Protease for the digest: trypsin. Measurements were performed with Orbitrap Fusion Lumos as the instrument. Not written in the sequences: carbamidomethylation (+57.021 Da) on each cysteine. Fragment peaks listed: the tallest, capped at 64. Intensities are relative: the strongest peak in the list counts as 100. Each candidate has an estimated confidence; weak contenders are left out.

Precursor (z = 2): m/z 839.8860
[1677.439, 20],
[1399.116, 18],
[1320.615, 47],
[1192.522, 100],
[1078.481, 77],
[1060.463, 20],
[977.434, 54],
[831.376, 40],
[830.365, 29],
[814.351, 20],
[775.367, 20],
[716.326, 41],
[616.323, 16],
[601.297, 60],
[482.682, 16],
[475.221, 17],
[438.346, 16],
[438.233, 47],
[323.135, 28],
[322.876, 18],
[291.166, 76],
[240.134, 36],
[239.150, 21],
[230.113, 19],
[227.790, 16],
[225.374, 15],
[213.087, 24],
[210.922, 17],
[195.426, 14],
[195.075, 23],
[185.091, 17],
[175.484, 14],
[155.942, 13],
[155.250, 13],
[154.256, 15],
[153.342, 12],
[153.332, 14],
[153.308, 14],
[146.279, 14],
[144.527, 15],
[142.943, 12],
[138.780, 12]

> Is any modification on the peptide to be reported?
Modifications to report: none.

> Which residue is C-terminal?
Lysine, K.

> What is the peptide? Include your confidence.
ETQKNTFNDYFGSK
Reliability: very high, 99%

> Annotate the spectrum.
y3 (291.166), y4 (438.233), y6 (716.326), y7 (830.365), y8 (977.434), y10 (1192.522), y11 (1320.615), y13^2 (775.367), b5 (601.297), b9 (1078.481), b2-H2O (213.087), b9-H2O (1060.463), parent-NH3^2 (831.376), internal TQ (230.113)